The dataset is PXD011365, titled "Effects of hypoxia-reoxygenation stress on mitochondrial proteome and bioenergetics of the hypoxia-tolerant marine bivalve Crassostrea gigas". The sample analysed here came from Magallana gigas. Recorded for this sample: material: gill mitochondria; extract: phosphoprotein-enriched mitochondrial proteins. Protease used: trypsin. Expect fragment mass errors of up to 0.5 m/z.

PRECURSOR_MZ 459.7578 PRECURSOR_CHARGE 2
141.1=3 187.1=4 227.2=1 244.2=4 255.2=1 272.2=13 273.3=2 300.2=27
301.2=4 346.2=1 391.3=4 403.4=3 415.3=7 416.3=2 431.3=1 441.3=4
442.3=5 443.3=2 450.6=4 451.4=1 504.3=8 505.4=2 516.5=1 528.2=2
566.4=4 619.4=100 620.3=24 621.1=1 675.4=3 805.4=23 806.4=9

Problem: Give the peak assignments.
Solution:
619.4,y5
300.2,b2
620.3,y5 13C
805.4,y6
272.2,a2
806.4,y6 13C
504.3,y4
415.3,b3
244.2,y2
391.3,y3
675.4,b5
403.4,y6^2
416.3,b3 13C
505.4,y4 13C

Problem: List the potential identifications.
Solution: IWDLFPK [confident]